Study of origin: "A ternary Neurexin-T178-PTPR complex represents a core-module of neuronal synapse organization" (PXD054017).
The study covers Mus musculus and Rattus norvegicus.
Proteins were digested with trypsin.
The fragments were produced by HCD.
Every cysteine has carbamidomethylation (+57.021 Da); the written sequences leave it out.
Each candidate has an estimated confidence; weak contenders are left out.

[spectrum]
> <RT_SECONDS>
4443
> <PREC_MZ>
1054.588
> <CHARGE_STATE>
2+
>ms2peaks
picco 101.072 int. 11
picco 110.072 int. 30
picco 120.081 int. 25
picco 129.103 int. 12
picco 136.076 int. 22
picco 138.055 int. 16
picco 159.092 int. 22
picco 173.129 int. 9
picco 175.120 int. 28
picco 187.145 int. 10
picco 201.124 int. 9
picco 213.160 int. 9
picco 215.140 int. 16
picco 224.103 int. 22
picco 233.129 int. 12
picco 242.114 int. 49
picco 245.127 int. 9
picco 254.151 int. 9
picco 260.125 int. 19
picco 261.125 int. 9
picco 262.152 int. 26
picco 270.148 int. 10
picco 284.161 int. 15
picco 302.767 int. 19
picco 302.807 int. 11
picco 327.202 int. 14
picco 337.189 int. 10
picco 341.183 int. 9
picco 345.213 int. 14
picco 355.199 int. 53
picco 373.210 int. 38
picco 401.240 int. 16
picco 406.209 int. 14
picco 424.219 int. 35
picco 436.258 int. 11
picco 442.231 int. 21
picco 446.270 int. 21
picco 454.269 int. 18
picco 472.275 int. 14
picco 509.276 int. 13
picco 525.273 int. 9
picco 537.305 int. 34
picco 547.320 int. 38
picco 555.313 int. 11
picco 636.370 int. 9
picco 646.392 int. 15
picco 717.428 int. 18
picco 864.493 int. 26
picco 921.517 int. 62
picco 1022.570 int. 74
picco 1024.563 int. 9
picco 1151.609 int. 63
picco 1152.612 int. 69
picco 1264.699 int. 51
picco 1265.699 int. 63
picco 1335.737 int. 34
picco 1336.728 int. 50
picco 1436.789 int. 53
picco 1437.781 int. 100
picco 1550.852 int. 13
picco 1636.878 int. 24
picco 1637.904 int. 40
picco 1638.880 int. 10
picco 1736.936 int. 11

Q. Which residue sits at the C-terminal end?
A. Arginine, i.e. R.

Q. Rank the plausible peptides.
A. ASTLVSITALETGFAVTAISR
Match probability: 99%

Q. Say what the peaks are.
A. 120.08 -> Imm-F | 173.13 -> internal-SI-CO | 175.12 -> y1 | 187.15 -> internal-TL-CO | 201.12 -> internal-SI | 213.16 -> internal-LV | 215.14 -> internal-TL | 242.11 -> b3-H2O | 245.13 -> y2-NH3 | 260.13 -> b3 | 262.15 -> y2 | 345.21 -> a4 | 355.20 -> b4-H2O | 373.21 -> b4 | 401.24 -> internal-STLV | 446.27 -> y4 | 454.27 -> b5-H2O | 472.28 -> b5 | 547.32 -> y5 | 646.39 -> y6 | 717.43 -> y7 | 864.49 -> y8 | 921.52 -> y9 | 1022.57 -> y10 | 1151.61 -> y11 | 1152.61 -> y11 13C | 1264.70 -> y12 | 1265.70 -> y12 13C | 1335.74 -> y13 | 1436.79 -> y14 | 1636.88 -> y16